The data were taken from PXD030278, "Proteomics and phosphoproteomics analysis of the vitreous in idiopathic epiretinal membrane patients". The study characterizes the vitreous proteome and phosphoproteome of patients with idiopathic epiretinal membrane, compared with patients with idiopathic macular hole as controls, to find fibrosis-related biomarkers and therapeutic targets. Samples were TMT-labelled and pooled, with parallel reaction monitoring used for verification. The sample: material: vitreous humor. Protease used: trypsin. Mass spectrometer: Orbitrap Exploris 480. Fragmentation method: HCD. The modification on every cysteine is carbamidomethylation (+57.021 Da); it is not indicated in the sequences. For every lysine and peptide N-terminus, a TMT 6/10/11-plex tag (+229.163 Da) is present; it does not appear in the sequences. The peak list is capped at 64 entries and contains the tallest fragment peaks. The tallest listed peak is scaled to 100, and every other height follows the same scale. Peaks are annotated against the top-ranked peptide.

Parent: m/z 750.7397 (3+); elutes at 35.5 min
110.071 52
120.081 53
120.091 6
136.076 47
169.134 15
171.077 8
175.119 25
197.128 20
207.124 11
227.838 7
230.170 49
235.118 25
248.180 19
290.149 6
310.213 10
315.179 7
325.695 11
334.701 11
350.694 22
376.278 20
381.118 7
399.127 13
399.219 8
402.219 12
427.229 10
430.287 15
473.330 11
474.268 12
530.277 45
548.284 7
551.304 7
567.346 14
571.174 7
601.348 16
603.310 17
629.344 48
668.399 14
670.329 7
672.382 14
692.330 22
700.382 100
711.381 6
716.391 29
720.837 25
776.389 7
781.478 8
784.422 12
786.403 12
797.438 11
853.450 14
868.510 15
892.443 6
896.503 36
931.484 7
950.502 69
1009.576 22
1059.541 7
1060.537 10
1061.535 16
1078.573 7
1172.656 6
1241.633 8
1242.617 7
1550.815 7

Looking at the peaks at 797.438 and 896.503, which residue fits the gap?
Delta = 99.065; match: valine (V) (residue mass 99.068).

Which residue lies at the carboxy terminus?
It is arginine (R).

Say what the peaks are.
[(175.12, "y1"), (290.15, "y2"), (474.27, "y4"), (603.31, "y5"), (716.39, "y6"), (853.45, "y7"), (427.23, "y7^2+"), (950.50, "y8"), (1078.57, "y9"), (1241.63, "y10"), (1550.82, "y13"), (402.22, "b2"), (530.28, "b3"), (629.34, "b4"), (700.38, "b5"), (797.44, "b6"), (896.50, "b7"), (1009.58, "b8"), (1172.66, "b9"), (1060.54, "y9-18"), (1061.54, "y9-17"), (601.35, "a4"), (672.38, "a5"), (868.51, "a7"), (169.13, "PV-28 internal"), (197.13, "PV internal"), (207.12, "PH-28 internal"), (235.12, "PH internal"), (310.21, "PVL internal"), (548.28, "PHLEA internal"), (110.07, "Imm-H"), (136.08, "Imm-Y"), (230.17, "whole tag")]

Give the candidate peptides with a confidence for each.
GDQVAPVLYQPHLEALDR
Confidence in the match: 0.99
Alternatives: n/a

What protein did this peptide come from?
Extracellular serine/threonine protein kinase FAM20C (FAM20C, Q8IXL6), residues 531 to 548.

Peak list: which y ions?
y1, y2, y4, y5, y6, y7, y8, y9, y10 and y13.

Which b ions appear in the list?
b2, b3, b4, b5, b6, b7, b8 and b9.